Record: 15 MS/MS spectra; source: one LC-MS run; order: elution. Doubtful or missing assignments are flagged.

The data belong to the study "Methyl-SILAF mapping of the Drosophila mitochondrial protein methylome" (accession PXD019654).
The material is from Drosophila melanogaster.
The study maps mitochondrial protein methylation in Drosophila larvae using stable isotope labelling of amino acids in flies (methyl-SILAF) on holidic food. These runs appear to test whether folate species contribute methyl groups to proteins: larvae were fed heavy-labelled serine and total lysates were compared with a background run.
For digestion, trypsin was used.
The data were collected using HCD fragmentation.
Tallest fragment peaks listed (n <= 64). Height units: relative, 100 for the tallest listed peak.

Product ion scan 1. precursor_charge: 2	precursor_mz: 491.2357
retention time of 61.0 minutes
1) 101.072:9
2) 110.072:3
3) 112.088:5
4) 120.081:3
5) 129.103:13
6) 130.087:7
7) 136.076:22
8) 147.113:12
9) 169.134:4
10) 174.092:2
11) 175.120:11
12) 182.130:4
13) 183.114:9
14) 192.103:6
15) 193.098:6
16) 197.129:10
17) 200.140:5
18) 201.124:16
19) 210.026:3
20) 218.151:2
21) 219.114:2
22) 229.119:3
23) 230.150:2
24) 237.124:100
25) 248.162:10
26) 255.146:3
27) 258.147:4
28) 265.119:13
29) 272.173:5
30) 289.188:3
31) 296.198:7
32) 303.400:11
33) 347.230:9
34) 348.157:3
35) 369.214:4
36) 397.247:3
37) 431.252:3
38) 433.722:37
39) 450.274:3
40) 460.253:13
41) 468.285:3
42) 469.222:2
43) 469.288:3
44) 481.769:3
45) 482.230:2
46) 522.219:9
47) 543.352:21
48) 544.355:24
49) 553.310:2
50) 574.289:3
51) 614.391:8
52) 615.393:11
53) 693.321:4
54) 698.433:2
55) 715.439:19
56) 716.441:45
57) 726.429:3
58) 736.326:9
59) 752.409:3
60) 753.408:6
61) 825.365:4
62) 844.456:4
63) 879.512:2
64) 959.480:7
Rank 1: DLGVDTSPR + a sodium ion in place of a proton (+21.982 Da) (site open) [tentative, 40%] / VGTRC(cam)C(cam)TK [speculative, 20%]
Marked peaks for the first candidate:
* 175.120 = y_1
* 272.173 = y_2
* 460.253 = y_4
* 844.456 = y_8
* 522.219 = b_5
* 255.146 = y_2-NH3
* 482.230 = parent-H2O²⁺
* 112.088 = imm R-NH3

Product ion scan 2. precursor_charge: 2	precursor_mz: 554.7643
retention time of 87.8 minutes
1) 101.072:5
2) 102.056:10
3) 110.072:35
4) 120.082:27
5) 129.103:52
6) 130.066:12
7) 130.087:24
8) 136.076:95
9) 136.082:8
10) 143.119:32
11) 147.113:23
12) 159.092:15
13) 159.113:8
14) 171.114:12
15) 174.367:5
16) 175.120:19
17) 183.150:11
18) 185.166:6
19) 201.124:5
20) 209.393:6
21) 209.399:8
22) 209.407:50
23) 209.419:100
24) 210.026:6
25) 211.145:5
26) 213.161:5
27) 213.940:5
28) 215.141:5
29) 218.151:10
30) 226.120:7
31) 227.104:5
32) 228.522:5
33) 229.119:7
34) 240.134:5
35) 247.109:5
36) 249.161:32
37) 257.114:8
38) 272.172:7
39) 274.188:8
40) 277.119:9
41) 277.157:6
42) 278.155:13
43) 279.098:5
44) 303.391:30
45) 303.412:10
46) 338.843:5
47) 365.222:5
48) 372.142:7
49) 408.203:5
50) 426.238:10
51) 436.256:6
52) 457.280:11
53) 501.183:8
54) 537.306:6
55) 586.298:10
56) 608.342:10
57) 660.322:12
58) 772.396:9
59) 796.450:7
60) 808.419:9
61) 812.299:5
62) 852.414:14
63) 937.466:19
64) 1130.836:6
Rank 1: (fo)-EVDEATAFAK [good, 90%]
Marked peaks:
* 147.113 = y_1
* 218.151 = y_2
* 365.222 = y_3
* 436.256 = y_4
* 537.306 = y_5
* 608.342 = y_6
* 852.414 = y_8
* 257.114 = b_2
* 372.142 = b_3
* 501.183 = b_4
* 129.103 = y_1-H2O
* 130.087 = y_1-NH3
* 201.124 = y_2-NH3
* 229.119 = a_2
* 102.056 = imm E
* 120.082 = imm F

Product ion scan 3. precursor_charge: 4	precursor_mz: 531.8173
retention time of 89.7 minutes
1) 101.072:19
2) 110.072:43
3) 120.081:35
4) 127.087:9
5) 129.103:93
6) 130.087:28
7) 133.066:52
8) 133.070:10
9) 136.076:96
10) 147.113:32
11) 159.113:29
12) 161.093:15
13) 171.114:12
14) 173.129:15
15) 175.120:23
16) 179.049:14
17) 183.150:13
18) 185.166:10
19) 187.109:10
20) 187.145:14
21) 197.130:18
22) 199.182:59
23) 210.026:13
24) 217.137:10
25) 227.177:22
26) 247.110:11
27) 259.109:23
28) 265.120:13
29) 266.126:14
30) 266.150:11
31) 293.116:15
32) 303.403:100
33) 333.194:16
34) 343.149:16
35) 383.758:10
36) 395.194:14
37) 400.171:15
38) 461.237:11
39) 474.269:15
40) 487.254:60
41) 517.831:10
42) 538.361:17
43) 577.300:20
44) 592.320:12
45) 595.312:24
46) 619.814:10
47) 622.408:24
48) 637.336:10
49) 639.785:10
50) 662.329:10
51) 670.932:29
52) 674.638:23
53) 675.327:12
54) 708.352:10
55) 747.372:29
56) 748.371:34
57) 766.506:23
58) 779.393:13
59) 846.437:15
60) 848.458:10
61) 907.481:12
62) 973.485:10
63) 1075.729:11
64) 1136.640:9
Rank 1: TSPPAEVTPPAPVIPLKRPR as its M+1 isotope [good, 90%]
Marked peaks:
* 175.120 = y_1
* 766.506 = y_6
* 383.758 = y_6²⁺
* 538.361 = y_9²⁺
* 622.408 = y_11²⁺
* 670.932 = y_12²⁺
* 161.093 = a_2

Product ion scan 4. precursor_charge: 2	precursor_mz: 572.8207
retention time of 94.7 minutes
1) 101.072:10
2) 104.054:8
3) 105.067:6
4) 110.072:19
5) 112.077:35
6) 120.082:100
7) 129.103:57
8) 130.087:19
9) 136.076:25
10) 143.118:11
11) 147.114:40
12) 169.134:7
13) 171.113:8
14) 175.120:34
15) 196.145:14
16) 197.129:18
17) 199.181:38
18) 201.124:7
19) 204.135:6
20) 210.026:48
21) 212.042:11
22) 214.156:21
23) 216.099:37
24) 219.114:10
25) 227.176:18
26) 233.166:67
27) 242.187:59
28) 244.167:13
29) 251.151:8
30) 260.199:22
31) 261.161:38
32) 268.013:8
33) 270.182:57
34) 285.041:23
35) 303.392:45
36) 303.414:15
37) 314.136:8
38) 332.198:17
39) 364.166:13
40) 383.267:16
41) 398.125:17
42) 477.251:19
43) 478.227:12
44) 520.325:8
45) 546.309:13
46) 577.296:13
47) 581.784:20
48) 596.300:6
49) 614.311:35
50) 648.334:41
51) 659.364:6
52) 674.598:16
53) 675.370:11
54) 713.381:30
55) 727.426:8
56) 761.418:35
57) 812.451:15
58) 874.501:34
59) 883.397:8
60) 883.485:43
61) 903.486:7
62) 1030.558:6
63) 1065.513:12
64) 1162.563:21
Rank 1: LFAVVHLC(cam)GK as its M+1 isotope [good, 90%]
Marked peaks:
* 147.114 = y_1
* 204.135 = y_2
* 364.166 = y_3
* 477.251 = y_4
* 614.311 = y_5
* 713.381 = y_6
* 812.451 = y_7
* 883.485 = y_8
* 1030.558 = y_9
* 261.161 = b_2
* 332.198 = b_3
* 129.103 = y_1-H2O
* 130.087 = y_1-NH3
* 233.166 = a_2
* 270.182 = internal-AVV
* 110.072 = imm H
* 120.082 = imm F

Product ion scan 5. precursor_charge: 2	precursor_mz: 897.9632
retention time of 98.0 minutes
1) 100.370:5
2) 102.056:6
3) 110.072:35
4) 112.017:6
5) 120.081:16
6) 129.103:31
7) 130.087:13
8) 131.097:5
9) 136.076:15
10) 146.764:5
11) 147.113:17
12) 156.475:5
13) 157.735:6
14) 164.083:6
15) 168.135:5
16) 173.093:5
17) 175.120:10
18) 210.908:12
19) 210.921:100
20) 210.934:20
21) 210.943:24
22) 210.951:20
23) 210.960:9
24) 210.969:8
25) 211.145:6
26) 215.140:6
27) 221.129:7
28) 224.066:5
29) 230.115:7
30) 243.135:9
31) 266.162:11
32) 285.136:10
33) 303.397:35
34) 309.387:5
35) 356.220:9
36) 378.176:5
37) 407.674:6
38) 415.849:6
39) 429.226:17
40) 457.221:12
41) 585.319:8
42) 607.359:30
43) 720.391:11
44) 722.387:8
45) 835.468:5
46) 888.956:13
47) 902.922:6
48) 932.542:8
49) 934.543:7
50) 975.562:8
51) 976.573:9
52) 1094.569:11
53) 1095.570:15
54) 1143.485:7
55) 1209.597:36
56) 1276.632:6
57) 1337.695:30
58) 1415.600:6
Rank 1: ATFHKDC(cam)VIDLVGYR as its M+1 isotope [firm, 99%]
Marked peaks:
* 175.120 = y_1
* 607.359 = y_5
* 722.387 = y_6
* 835.468 = y_7
* 934.543 = y_8
* 1094.569 = y_9
* 1209.597 = y_10
* 1337.695 = y_11
* 173.093 = b_2
* 457.221 = b_4
* 585.319 = b_5
* 378.176 = y_3-NH3
* 429.226 = a_4
* 110.072 = imm H
* 120.081 = imm F
* 136.076 = imm Y
* 1095.570 = y_9 M+1

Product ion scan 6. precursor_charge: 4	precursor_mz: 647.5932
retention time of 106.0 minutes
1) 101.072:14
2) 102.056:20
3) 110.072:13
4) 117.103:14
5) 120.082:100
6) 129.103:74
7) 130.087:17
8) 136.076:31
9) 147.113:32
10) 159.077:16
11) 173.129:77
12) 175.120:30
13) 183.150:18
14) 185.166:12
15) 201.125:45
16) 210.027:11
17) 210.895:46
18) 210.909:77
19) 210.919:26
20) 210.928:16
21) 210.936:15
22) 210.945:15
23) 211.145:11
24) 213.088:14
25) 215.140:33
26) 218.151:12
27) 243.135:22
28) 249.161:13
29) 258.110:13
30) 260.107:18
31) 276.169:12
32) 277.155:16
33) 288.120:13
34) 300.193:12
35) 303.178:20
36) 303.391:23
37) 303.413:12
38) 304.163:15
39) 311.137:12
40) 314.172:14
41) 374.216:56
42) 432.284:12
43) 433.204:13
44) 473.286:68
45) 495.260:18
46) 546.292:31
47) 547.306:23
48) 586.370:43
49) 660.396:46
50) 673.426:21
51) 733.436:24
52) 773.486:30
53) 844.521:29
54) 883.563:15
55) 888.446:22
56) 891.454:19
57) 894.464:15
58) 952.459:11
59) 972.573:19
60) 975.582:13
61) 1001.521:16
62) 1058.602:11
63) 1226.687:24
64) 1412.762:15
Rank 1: VC(cam)GSSDKEVVNGKPAPDIFLVAAGR as its M+1 isotope [fair, 80%] / VC(cam)GSSDKEVVN(deam)GKPAPDIFLVAAGR [speculative, 5%]
Marked peaks for the first candidate:
* 175.120 = y_1
* 303.178 = y_3
* 374.216 = y_4
* 473.286 = y_5
* 586.370 = y_6
* 733.436 = y_7
* 1058.602 = y_10
* 1226.687 = y_12
* 260.107 = b_2
* 102.056 = imm E
* 120.082 = imm F

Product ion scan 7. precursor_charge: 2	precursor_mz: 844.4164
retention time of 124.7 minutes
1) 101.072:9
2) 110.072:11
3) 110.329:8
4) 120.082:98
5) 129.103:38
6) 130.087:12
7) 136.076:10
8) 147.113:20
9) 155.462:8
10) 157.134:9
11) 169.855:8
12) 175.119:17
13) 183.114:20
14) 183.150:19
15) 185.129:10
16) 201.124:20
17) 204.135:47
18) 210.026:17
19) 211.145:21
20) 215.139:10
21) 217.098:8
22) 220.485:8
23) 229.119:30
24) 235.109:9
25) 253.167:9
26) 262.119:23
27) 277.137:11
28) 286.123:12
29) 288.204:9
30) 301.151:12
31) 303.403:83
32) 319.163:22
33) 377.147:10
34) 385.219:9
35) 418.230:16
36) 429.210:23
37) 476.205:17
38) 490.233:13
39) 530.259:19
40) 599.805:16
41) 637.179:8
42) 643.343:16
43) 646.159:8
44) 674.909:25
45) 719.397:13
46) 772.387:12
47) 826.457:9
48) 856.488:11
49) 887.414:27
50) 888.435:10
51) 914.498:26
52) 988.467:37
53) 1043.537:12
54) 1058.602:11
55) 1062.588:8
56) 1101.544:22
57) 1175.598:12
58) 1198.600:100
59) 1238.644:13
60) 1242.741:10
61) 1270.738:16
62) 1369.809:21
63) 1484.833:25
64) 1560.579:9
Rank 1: LDFNPLTDELTGAD(-h2o)GK [fair, 80%]
Marked peaks:
* 147.113 = y_1
* 204.135 = y_2
* 301.151 = y_3
* 429.210 = y_5
* 530.259 = y_6
* 643.343 = y_7
* 772.387 = y_8
* 887.414 = y_9
* 988.467 = y_10
* 1101.544 = y_11
* 1198.600 = y_12
* 599.805 = y_12²⁺
* 229.119 = b_2
* 490.233 = b_4
* 129.103 = y_1-H2O
* 130.087 = y_1-NH3
* 201.124 = a_2
* 183.150 = internal-PL-CO
* 211.145 = internal-PL
* 215.139 = internal-LT
* 262.119 = internal-FN
* 377.147 = internal-DFN
* 120.082 = imm F

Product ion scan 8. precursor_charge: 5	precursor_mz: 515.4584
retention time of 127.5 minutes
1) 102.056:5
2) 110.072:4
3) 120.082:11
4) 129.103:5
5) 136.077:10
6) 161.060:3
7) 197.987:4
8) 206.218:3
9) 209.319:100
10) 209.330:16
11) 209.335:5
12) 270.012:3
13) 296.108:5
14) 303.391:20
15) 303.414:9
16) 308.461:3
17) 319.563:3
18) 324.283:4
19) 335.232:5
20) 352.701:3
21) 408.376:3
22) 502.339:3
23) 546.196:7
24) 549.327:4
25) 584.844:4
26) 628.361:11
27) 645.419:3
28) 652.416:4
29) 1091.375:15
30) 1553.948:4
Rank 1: C(cam)YEEHENEIISALEADLRRPK as its M+1 isotope [good, 90%]
Marked peaks:
* 335.232 = y_5²⁺
* 549.327 = y_9²⁺
* 584.844 = y_10²⁺
* 628.361 = y_11²⁺
* 1091.375 = b_8
* 546.196 = b_8²⁺
* 129.103 = y_1-H2O
* 296.108 = a_2
* 102.056 = imm E
* 110.072 = imm H
* 136.077 = imm Y

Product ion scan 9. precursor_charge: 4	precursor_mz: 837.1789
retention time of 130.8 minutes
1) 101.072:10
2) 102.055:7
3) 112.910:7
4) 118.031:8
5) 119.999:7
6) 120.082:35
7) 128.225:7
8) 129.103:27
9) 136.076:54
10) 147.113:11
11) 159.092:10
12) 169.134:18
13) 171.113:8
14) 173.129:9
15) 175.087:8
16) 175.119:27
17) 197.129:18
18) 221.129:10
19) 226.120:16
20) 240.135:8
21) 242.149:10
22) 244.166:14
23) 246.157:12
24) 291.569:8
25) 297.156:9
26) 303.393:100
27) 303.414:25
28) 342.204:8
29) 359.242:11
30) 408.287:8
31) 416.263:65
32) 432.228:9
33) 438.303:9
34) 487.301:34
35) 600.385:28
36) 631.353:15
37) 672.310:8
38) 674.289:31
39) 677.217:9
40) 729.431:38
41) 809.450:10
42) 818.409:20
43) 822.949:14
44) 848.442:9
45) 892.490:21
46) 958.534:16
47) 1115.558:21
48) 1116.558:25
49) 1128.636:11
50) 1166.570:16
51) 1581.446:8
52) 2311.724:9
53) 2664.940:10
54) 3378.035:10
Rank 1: TKKDNVAGVTLPVFESYQDGSDTYELAGLAR as its M+1 isotope [fair, 65%] / TKKDN(deam)VAGVTLPVFESYQDGSDTYELAGLAR [speculative, 25%]
Marked peaks for the first candidate:
* 175.119 = y_1
* 246.157 = y_2
* 359.242 = y_3
* 416.263 = y_4
* 487.301 = y_5
* 600.385 = y_6
* 729.431 = y_7
* 892.490 = y_8
* 818.409 = b_23³⁺
* 171.113 = b_3-NH3²⁺
* 1115.558 = parent³⁺
* 242.149 = internal-LAG
* 101.072 = imm Q
* 102.055 = imm E
* 120.082 = imm F
* 136.076 = imm Y

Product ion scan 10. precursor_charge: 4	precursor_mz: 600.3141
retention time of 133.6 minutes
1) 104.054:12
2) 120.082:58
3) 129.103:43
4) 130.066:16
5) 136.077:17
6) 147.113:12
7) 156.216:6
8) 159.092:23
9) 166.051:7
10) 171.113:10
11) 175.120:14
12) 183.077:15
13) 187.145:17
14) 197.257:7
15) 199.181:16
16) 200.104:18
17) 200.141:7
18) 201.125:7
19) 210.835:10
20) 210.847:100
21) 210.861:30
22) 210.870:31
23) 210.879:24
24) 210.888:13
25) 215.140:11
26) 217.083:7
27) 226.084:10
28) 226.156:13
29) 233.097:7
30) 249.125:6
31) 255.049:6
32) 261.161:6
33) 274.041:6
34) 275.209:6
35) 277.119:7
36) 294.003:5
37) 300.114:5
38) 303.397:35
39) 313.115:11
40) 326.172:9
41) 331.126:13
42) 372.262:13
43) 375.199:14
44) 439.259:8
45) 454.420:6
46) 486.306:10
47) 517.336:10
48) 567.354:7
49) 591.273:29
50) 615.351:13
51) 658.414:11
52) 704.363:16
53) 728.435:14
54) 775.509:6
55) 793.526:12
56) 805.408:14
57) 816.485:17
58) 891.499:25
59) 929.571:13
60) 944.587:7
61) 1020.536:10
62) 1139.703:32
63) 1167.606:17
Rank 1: AKGITWNEDTLFEYLENPKK as its M+2 isotope [firm, 98%]
Marked peaks:
* 147.113 = y_1
* 275.209 = y_2
* 372.262 = y_3
* 486.306 = y_4
* 615.351 = y_5
* 728.435 = y_6
* 891.499 = y_7
* 1020.536 = y_8
* 1167.606 = y_9
* 200.141 = b_2
* 129.103 = y_1-H2O
* 120.082 = imm F
* 136.077 = imm Y
* 159.092 = imm W

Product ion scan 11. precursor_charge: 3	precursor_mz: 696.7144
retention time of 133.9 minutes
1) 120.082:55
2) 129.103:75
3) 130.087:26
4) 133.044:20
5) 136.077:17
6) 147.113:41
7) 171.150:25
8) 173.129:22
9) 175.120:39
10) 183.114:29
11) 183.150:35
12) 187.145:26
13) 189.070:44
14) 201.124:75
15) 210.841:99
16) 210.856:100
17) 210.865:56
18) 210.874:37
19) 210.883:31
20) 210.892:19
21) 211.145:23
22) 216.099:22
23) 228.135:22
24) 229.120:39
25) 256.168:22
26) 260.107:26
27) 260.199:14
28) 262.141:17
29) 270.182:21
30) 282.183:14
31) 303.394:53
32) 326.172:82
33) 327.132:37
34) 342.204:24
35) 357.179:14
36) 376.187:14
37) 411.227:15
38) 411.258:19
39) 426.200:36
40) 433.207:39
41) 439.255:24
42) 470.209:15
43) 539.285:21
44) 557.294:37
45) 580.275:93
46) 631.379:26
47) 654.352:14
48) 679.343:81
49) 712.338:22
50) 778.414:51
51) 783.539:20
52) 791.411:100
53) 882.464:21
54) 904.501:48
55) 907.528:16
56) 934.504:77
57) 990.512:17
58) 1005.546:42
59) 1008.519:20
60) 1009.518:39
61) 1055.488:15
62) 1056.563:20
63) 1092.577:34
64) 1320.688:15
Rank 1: IDISQPIDISTLC(cam)NSGLLK as its M+1 isotope [firm, 99%]
Marked peaks:
* 147.113 = y_1
* 260.199 = y_2
* 187.145 = y_3²⁺
* 631.379 = y_6
* 791.411 = y_7
* 904.501 = y_8
* 1005.546 = y_9
* 1092.577 = y_10
* 1320.688 = y_12
* 229.120 = b_2
* 342.204 = b_3
* 557.294 = b_5
* 654.352 = b_6
* 882.464 = b_8
* 129.103 = y_1-H2O
* 130.087 = y_1-NH3
* 411.227 = b_4-H2O
* 539.285 = b_5-H2O
* 201.124 = a_2
* 326.172 = internal-PID
* 439.255 = internal-PIDI
* 133.044 = imm C(cam)

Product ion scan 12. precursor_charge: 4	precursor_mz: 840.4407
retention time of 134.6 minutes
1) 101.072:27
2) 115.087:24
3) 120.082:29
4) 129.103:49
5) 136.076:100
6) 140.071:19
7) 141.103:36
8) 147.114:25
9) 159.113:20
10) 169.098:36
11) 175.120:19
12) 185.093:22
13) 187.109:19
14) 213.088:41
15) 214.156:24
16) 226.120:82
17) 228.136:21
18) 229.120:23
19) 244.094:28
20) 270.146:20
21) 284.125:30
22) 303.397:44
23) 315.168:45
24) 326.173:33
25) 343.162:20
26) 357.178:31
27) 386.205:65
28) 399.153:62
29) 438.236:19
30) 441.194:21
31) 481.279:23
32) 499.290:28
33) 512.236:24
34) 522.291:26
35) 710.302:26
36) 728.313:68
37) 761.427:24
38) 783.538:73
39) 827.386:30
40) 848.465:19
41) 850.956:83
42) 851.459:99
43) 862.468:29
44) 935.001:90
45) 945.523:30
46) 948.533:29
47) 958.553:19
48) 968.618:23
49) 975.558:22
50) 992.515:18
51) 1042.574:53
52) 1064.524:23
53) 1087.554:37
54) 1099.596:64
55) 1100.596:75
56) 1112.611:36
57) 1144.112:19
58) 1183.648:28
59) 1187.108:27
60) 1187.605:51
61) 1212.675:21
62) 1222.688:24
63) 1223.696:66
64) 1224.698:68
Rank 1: PAESLERTM(ox)QQQTQRVAQWLGLKPQYQK [speculative, 25%] / LTVN(deam)TPEVETYVDAEIRPGVVC(cam)SEPLDILK as its M+1 isotope [speculative, 15%] / LTVNTPEVETYVDAEIRPGVVC(cam)SEPLDILK as its M+2 isotope [speculative, 15%]
Marked peaks for the first candidate:
* 147.114 = y_1
* 438.236 = y_3
* 481.279 = y_8²⁺
* 169.098 = b_2
* 129.103 = y_1-H2O
* 141.103 = a_2
* 270.146 = a_3
* 101.072 = imm Q
* 136.076 = imm Y

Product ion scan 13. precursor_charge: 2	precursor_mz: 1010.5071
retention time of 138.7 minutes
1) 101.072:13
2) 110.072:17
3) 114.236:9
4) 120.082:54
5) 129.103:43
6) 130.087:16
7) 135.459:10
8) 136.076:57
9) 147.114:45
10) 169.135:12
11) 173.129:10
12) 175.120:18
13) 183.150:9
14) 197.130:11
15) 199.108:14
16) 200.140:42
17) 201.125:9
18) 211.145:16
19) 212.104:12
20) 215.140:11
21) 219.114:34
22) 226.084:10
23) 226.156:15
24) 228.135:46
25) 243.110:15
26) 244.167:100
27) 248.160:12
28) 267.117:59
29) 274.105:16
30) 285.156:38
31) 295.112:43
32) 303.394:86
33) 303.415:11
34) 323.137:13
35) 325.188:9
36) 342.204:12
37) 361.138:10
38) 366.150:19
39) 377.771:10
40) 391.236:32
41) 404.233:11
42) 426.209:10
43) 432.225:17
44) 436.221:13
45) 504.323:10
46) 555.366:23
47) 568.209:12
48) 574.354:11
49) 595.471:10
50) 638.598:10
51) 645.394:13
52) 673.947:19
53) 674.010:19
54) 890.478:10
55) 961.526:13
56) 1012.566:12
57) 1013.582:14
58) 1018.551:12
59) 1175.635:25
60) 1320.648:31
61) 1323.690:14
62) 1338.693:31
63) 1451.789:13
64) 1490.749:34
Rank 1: YMASDLYDEAKDLIFPK as its M+1 isotope [good, 90%]
Marked peaks:
* 147.114 = y_1
* 244.167 = y_2
* 391.236 = y_3
* 504.323 = y_4
* 1175.635 = y_10
* 1338.693 = y_11
* 1451.789 = y_12
* 295.112 = b_2
* 366.150 = b_3
* 568.209 = b_5
* 129.103 = y_1-H2O
* 130.087 = y_1-NH3
* 226.156 = y_2-H2O
* 267.117 = a_2
* 274.105 = internal-ASD
* 342.204 = internal-DLI
* 120.082 = imm F
* 136.076 = imm Y

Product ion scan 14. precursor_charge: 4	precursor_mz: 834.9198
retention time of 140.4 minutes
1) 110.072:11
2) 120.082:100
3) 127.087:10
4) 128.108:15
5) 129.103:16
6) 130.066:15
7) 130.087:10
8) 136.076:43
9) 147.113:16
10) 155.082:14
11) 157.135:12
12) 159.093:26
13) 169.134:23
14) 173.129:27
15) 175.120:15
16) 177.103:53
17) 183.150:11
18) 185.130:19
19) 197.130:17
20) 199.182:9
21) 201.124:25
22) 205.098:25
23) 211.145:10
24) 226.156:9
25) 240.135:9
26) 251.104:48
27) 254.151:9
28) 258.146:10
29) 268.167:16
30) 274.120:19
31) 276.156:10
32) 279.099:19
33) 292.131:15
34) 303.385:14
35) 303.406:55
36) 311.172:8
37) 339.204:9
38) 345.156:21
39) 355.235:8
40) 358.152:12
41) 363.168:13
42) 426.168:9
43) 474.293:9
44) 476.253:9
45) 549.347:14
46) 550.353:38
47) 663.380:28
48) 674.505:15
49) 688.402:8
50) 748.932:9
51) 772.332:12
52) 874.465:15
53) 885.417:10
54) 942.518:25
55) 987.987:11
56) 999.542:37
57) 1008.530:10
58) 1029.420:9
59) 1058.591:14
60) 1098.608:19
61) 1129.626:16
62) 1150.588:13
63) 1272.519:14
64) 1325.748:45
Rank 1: DYFMSTHFWGPVANWGIPVAALADTQKSPK as its M+2 isotope [good, 85%]
Marked peaks:
* 147.113 = y_1
* 688.402 = y_6
* 874.465 = y_8
* 1058.591 = y_10
* 1129.626 = y_11
* 1325.748 = y_13
* 663.380 = y_13²⁺
* 279.099 = b_2
* 426.168 = b_3
* 1029.420 = b_8
* 1272.519 = b_10
* 129.103 = y_1-H2O
* 130.087 = y_1-NH3
* 226.156 = y_2-H2O
* 251.104 = a_2
* 254.151 = internal-GPV
* 268.167 = internal-PVA
* 339.204 = internal-PVAA
* 355.235 = internal-VAAL
* 358.152 = internal-NWG
* 110.072 = imm H
* 120.082 = imm F
* 136.076 = imm Y
* 159.093 = imm W

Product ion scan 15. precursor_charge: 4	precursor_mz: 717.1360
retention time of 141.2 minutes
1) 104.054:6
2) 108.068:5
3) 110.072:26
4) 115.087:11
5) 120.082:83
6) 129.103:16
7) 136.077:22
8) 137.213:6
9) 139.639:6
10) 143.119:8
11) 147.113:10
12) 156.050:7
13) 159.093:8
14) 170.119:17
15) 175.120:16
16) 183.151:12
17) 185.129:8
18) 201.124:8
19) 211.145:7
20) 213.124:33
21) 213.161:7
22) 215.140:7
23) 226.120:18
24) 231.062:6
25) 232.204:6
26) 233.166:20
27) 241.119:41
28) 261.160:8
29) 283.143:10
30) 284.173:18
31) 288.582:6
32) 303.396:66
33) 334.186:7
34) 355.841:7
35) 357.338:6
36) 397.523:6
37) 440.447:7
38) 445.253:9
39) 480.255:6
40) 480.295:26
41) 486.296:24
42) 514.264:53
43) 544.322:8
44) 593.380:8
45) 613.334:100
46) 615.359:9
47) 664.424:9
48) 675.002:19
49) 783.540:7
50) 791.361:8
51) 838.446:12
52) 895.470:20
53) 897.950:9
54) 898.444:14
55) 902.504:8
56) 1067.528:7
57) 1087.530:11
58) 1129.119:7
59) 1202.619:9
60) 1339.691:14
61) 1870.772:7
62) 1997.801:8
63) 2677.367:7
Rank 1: RLEDVPQGFSLVLAHEFFDALPVHK as its M+1 isotope [good, 90%]
Marked peaks:
* 147.113 = y_1
* 284.173 = y_2
* 480.295 = y_4
* 593.380 = y_5
* 664.424 = y_6
* 1202.619 = y_10
* 1339.691 = y_11
* 514.264 = b_4
* 613.334 = b_5
* 838.446 = b_7
* 895.470 = b_8
* 129.103 = y_1-H2O
* 283.143 = internal-PQG
* 110.072 = imm H
* 120.082 = imm F